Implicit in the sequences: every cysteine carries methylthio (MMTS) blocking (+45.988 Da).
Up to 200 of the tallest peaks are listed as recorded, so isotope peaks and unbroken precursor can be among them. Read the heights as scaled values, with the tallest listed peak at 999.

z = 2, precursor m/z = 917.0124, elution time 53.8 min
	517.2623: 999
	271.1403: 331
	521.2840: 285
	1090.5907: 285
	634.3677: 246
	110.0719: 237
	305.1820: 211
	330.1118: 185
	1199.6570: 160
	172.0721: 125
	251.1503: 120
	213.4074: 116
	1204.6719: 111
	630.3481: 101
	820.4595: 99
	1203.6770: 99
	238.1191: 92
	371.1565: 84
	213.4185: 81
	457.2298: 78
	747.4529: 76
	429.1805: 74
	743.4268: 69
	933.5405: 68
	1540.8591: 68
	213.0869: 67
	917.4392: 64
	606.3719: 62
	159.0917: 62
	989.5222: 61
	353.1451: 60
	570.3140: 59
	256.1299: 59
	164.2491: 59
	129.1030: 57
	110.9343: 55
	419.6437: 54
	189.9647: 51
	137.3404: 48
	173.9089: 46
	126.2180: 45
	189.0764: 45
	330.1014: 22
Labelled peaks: 305.1820 (y3 +SAK) | 517.2623 (y5 +PD) | 630.3481 (y6 +I) | 743.4268 (y7 +L) | 1199.6570 (y11) | 172.0721 (b2 +NG) | 271.1403 (b3 +V) | 521.2840 (b5 +IH) | 634.3677 (b6 +L) | 747.4529 (b7 +I) | 1090.5907 (b10 +DEV) | 1203.6770 (b11 +L) | 129.1030 (y1-H2O) | 606.3719 (a6) | 213.0869 (internal-PD) | 251.1503 (internal-IH) | 371.1565 (internal-PDSA) | 457.2298 (internal-IDEV) | 110.0719 (immonium H) | 1204.6719 (b11 13C)
Top candidate: NGVIHLIDEVLIPDSAK
Confidence: very strong
Modified residues: none
Formula: C82H137N21O26
Precursor mass error: +3.2 ppm
Matched intensity: 71%
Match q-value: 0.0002
Source protein: Periostin (Postn, Q62009)
Position in protein: 357-373
Protein's organism: Mus musculus
Residues the ladder does not order: N1-G2, I4-H5, D8-V10, P13-D14, S15-K17

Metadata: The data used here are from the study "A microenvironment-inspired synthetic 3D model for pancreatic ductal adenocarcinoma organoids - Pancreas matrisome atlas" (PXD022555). Sample source (organism): Mus musculus. Sample details: strain: C57BL/6; material: pancreas; health: normal; extract: extracellular matrix proteins. The protease here was trypsin. Instrument used: Q Exactive HF-X.